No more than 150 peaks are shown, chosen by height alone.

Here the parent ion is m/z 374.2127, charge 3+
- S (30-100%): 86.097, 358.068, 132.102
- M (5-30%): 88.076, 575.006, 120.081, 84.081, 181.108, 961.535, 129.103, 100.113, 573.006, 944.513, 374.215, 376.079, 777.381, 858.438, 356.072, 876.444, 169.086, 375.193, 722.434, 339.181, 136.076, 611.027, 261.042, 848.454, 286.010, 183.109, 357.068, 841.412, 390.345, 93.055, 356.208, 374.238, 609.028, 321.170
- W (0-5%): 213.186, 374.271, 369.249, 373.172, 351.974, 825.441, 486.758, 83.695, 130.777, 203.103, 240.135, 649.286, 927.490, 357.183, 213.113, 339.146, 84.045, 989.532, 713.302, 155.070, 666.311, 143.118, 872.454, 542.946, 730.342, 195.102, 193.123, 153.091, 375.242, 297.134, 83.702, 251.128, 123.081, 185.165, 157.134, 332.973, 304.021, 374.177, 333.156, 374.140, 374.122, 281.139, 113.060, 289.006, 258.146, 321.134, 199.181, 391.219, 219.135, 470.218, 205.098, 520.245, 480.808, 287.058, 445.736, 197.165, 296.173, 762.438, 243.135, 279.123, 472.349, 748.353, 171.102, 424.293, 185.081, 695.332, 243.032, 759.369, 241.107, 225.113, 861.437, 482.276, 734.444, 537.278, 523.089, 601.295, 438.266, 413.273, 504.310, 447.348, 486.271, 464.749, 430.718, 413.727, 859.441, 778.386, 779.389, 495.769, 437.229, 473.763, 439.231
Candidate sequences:
- KEDFEKVIL [high, 99%]
Theoretical neutral mass: 1119.6176 Da; Error: -1.2 ppm; Intensity explained: 33%; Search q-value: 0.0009; Protein: Bifunctional glutamate/proline--tRNA ligase (EPRS1, P07814); Protein's organism: Homo sapiens
Assignments: 132.102 y1, 472.349 y4, 258.146 b2, 520.245 b4, 649.286 b5, 777.381 b6, 876.444 b7, 989.532 b8, 240.135 b2-H2O, 759.369 b6-H2O, 858.438 b7-H2O, 486.758 b8-NH3++, 848.454 a7, 961.535 a8, 374.215 prec+++, 84.045 immonium E-H2O, 84.081 immonium K-NH3, 86.097 immonium L/I, 120.081 immonium F, 778.386 b6 iso1, 779.389 b6 iso2, 859.441 b7-H2O iso1

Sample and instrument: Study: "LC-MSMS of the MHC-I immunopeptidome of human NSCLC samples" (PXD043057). organism=Homo sapiens. Sample conditions: material: lung tumor tissue; clinical group: non-small cell lung carcinoma; extract: MHC class I immunoprecipitation (W6/32), eluted peptides. Data were acquired on peptides that had not been treated with a protease. The peptides were measured on orbitrap.